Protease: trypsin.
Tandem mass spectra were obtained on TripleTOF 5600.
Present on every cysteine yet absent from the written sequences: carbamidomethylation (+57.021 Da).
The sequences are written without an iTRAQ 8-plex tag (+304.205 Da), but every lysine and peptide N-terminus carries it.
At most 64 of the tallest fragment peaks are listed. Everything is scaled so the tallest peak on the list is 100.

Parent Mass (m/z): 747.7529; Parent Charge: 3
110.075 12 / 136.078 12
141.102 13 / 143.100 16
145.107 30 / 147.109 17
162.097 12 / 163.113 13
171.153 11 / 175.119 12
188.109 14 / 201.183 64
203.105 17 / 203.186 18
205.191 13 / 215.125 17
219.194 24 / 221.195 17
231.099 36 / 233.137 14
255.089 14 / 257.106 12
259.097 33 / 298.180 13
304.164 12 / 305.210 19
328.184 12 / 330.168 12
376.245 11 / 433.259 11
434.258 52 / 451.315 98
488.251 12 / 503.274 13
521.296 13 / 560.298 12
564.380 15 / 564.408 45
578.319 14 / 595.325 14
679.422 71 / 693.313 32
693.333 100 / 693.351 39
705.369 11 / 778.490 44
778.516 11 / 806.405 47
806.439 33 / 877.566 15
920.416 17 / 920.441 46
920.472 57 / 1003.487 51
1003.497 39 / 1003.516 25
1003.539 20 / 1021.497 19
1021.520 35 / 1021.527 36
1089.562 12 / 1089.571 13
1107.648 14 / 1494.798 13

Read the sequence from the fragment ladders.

The precursor sits at m/z 747.7529 with charge 3+, so the neutral mass is 2240.237 Da.

y fragments, read from the C-terminus, starting with one water and one proton (19.018):
y1 451.315: +432.297 = K(+304.21)
y2 564.408: +113.093 = L/I
y3 679.422: +115.014 = D
y4 778.490: +99.068 = V
y5 877.566: +99.076 = V
y7 1107.648: +230.082 = maybe E + T; order not shown
The gap from the last y ion to the whole peptide (MH+) is 1133.60, which corresponds to an unresolved gap

b fragments, read from the N-terminus, starting with one proton (1.007):
b1 434.258: +433.251 = E with the terminal +304.21
b2 521.296: +87.038 = S
b3 578.319: +57.023 = G
b4 693.333: +115.014 = D
b5 806.405: +113.072 = L/I

The complement of y 1107.648 lies 328.20 from b 806.405: an unresolved gap

Sequence with mass gaps: ESGDL<328.20><230.082>VVDLK. Each L may be isoleucine.

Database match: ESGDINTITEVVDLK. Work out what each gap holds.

The gap of 328.20 is NTI, calculated 328.175.
The gap of 230.082 is TE, calculated 230.090.
Total: 2240.236 Da calculated, 2240.237 Da from the precursor.

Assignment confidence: 99%
Peak identities: 693.333 b4, 451.315 y1, 679.422 y3, 920.472 b6, 434.258 b1, 806.405 b5, 564.408 y2, 778.490 y4, 1003.497 b7-18, 231.099 internal TE, 1021.520 b7, 203.105 internal TE-28, 877.566 y5, 1107.648 y7, 578.319 b3, 503.274 b2-18, 521.296 b2, 330.168 internal TEV, 560.298 b3-18